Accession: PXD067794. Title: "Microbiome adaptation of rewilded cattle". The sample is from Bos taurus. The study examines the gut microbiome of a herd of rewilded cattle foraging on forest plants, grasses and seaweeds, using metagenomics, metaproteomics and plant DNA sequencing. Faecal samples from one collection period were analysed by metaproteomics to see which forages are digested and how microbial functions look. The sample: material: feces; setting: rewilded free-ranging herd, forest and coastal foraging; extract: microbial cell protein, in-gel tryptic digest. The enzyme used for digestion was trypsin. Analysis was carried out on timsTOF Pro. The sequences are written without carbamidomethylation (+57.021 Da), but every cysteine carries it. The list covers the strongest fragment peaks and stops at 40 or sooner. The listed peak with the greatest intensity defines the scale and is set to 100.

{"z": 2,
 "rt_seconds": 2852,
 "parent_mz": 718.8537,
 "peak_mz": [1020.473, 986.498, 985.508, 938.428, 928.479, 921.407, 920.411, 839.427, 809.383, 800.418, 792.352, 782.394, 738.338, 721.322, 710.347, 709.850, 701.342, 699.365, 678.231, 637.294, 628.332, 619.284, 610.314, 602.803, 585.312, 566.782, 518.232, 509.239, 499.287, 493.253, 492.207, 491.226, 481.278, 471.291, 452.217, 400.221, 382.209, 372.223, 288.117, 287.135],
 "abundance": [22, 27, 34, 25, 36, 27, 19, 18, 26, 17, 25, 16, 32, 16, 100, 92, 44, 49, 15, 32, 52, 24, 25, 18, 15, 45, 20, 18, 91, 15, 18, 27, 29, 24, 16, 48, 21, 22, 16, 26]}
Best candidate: TAGGLVEATGAGFANT - 0.99
Modified residues: none | Theoretical neutral mass: 1435.6943 Da | Share of listed intensity explained: 84% | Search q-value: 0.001 | Neutral mass: 1435.693 Da | Peptide ends: one end was not made by the enzyme
Fragment matches: b_4 at 287.14 | y_3-NH3 at 288.12 | a_5 at 372.22 | b_5-H2O at 382.21 | b_5 at 400.22 | y_4 at 452.22 | a_6 at 471.29 | b_6-H2O at 481.28 | y_5-H2O at 491.23 | y_5-NH3 at 492.21 | b_6 at 499.29 | y_5 at 509.24 | b_7-H2O at 610.31 | y_7-H2O at 619.28 | b_7 at 628.33 | y_7 at 637.29 | b_8 at 699.37 | precursor-H2O^2 at 709.85 | precursor-NH3^2 at 710.35 | y_8-NH3 at 721.32 | y_8 at 738.34 | b_9-H2O at 782.39 | y_9-NH3 at 792.35 | b_9 at 800.42 | y_9 at 809.38 | b_10-H2O at 839.43 | y_10-H2O at 920.41 | y_10-NH3 at 921.41 | b_11 at 928.48 | y_10 at 938.43 | b_12 at 985.51 | y_11-NH3 at 1020.47